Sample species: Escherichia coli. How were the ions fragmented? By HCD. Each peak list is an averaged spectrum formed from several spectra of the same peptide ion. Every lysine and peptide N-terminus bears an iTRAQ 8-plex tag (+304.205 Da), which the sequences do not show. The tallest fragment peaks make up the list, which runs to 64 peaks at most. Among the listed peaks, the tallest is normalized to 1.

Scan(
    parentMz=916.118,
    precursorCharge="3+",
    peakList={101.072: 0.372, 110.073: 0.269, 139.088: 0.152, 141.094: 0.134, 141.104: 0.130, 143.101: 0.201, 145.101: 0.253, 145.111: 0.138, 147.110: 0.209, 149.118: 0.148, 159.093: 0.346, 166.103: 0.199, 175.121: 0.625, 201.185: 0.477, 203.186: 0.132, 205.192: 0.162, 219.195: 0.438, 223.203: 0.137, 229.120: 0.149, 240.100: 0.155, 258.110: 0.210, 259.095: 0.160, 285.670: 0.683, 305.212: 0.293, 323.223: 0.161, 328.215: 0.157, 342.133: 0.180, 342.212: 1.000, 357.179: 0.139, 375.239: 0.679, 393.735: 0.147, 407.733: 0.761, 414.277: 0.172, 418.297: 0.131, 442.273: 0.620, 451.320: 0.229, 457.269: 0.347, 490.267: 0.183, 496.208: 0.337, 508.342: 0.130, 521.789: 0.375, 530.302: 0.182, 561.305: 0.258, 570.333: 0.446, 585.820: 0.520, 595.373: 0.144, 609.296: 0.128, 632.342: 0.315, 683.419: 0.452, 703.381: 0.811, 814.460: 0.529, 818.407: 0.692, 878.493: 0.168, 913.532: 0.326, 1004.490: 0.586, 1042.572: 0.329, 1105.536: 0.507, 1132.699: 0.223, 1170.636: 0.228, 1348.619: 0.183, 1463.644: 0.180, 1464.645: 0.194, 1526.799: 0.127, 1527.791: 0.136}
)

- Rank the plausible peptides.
  HQLMVEQLDNETWDAAADTVR (99%)

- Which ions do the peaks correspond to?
  y1 = 175.121; y3 = 375.239; y4 = 490.267; y5 = 561.305; y6 = 632.342; y7 = 703.381; y8 = 818.407; y9 = 1004.490; y10 = 1105.536; y12 = 1348.619; y13 = 1463.644; b1 = 442.273; b2 = 570.333; b2²⁺ = 285.670; b3 = 683.419; b3²⁺ = 342.212; b4 = 814.460; b4²⁺ = 407.733; b5 = 913.532; b5²⁺ = 457.269; b6 = 1042.572; b6²⁺ = 521.789; b7 = 1170.636; b7²⁺ = 585.820; a1 = 414.277; internal VE = 229.120; internal EQ-H2O = 240.100; internal EQ = 258.110; internal VEQ = 357.179; immonium Q = 101.072; immonium H = 110.073; immonium W = 159.093; cleaved tag = 305.212; y13 iso1 = 1464.645